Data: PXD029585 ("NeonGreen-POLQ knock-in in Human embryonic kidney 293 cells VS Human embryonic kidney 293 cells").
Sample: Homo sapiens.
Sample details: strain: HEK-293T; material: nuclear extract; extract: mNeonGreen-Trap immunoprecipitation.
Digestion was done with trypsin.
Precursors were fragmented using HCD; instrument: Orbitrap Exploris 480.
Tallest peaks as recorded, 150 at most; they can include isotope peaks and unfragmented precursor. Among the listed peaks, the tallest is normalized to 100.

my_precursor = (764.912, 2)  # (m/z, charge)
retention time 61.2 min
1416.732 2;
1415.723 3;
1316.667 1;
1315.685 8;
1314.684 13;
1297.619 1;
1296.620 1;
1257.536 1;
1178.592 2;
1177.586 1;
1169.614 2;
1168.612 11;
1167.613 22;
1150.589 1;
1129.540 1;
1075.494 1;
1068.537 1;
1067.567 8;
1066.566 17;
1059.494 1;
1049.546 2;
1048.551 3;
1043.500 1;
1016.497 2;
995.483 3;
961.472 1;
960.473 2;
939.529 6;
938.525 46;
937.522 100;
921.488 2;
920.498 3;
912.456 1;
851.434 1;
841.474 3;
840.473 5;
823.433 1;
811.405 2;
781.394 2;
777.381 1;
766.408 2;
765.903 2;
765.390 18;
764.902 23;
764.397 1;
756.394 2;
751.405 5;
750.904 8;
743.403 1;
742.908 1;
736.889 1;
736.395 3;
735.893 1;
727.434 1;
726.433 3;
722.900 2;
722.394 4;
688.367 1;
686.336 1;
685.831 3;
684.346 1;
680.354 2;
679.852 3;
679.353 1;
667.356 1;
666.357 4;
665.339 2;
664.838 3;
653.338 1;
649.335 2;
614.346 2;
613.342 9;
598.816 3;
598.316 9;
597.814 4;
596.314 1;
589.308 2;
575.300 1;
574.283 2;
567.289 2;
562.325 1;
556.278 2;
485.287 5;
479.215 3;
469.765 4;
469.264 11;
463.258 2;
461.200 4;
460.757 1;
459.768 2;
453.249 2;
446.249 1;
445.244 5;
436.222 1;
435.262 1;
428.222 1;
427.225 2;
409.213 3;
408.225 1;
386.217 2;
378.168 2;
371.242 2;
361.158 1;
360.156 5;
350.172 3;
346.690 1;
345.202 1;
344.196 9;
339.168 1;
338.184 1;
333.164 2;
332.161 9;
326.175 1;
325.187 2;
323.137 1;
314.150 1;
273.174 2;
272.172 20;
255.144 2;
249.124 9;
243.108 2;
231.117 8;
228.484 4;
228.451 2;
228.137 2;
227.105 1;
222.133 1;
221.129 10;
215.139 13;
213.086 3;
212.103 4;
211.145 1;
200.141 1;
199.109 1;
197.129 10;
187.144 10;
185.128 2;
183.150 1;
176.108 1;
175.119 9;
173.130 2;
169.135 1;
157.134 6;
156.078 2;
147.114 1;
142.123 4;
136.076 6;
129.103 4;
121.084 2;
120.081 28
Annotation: 175.119 [y1], 272.172 [y2], 371.242 [y3], 485.287 [y4], 613.342 [y5], 726.433 [y6], 840.473 [y7], 937.522 [y8], 469.264 [y8++], 1066.566 [y9], 1167.613 [y10], 1314.684 [y11], 1415.723 [y12], 215.139 [b2], 463.258 [b4], 255.144 [y2-NH3], 596.314 [y5-NH3], 920.498 [y8-NH3], 460.757 [y8-NH3++], 1048.551 [y9-H2O], 1150.589 [y10-NH3], 575.300 [y10-H2O++], 649.335 [y11-NH3++], 197.129 [b2-H2O], 344.196 [b3-H2O], 445.244 [b4-H2O], 574.283 [b5-H2O], 187.144 [a2], 435.262 [a4], 756.394 [prec-NH3++], 199.109 [int. EP-CO], 200.141 [int. NI-CO], 212.103 [int. PN], 221.129 [int. TF-CO], 227.105 [int. EP], 228.137 [int. NI], 243.108 [int. QN], 249.124 [int. TF], 325.187 [int. PNI], 332.161 [int. TFT-H2O], 350.172 [int. TFT], 360.156 [int. FTE-H2O], 378.168 [int. FTE], 453.249 [int. PNIQ], 479.215 [int. TFTE], 567.289 [int. PNIQN], 666.357 [int. PNIQNV], 120.081 [imm. F], 121.084 [imm. F 13C], 222.133 [int. TF-CO 13C], 273.174 [y2 13C], 333.164 [int. TFT-H2O 13C], 345.202 [b3-H2O 13C], 361.158 [int. FTE-H2O 13C], 446.249 [b4-H2O 13C], 469.765 [y8++ 13C], 614.346 [y5 13C], 667.356 [int. PNIQNV 13C], 727.434 [y6 13C], 841.474 [y7 13C], 938.525 [y8 13C], 939.529 [y8 13C2], 1049.546 [y9-H2O 13C], 1067.567 [y9 13C], 1168.612 [y10 13C], 1169.614 [y10 13C2], 1315.685 [y11 13C], 1416.732 [y12 13C]
Shortlist:
* ITFTEPNIQNVPR (confident)
Chemical formula: C68H109N19O21 | Theoretical neutral mass: 1527.8045 Da | Intensity explained: 69% | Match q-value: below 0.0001 | Source protein: DNA polymerase theta (POLQ, O75417) | Location: 2242-2254 | Observed mass: 1527.809 Da | Residues whose order the peaks leave open: none